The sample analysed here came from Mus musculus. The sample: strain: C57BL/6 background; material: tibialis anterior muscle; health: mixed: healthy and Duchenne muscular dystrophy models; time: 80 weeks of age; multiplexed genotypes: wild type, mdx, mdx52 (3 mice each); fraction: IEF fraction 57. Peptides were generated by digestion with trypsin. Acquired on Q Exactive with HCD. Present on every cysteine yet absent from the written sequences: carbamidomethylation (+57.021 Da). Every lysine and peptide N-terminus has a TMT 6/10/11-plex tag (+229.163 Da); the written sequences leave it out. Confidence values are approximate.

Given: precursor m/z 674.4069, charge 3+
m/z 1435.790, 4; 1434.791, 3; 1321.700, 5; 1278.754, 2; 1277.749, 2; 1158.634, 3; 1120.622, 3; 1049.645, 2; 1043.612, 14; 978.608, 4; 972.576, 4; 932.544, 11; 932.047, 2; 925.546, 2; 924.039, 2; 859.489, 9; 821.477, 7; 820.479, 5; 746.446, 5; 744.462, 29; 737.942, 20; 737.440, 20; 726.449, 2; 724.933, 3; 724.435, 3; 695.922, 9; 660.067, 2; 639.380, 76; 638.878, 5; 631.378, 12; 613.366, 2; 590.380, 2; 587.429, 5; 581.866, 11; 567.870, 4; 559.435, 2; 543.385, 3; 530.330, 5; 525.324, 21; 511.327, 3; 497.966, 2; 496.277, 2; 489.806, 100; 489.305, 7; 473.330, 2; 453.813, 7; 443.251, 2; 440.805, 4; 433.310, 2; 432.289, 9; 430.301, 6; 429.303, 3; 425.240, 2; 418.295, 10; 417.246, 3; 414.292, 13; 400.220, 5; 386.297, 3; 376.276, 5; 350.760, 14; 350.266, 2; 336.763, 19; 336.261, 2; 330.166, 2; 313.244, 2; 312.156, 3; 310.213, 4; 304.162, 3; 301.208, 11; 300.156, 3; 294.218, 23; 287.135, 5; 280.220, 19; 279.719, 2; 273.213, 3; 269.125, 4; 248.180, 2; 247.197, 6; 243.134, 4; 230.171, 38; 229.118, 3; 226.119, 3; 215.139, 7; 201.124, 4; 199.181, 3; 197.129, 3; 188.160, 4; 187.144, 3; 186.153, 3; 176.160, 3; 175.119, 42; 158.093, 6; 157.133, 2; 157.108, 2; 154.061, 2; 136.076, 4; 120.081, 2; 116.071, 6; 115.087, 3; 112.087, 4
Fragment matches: 175.119 is y1+, 304.162 is y2+, 417.246 is y3+, 530.330 is y4+, 631.378 is y5+, 744.462 is y6+, 859.489 is y7+, 972.576 is y8+, 1043.612 is y9+, 1158.634 is y10+, 1321.700 is y11+, 1434.791 is y12+, 587.429 is b1+, 294.218 is b1++, 350.760 is b2++, 432.289 is b3++, 978.608 is b4+, 489.806 is b4++, 1049.645 is b5+, 525.324 is b5++, 581.866 is b6++, 1277.749 is b7+, 639.380 is b7++, 695.922 is b8++, 746.446 is b9++, 157.108 is y1-H2O+, 158.093 is y1-NH3+, 287.135 is y2-NH3+, 400.220 is y3-NH3+, 613.366 is y5-H2O+, 726.449 is y6-H2O+, 737.440 is b9-H2O++, 559.435 is a1+, 187.144 is int. IT-CO, 197.129 is int. IT-H2O, 201.124 is int. LD-CO, 215.139 is int. IT, 229.118 is int. LD, 243.134 is int. IE, 300.156 is int. DAL, 312.156 is int. DIT-H2O, 330.166 is int. DIT, 443.251 is int. LDIT, 112.087 is imm R-NH3, 136.076 is imm Y, 230.171 is whole tag, 737.942 is b9-H2O++ 13C, 1278.754 is b7+ 13C, 1435.790 is y12+ 13C
Possible sequences:
  KIYDALDITLIER (secure, 99%)
Mods: only the fixed ones; Theoretical neutral mass: 2020.1974 Da; Precursor mass error: +0.7 ppm; Cleavages seen: 12 of 12; Source protein: Arginine--tRNA ligase, cytoplasmic (Rars1, Q9D0I9); Species: Mus musculus; Order taken from the database: none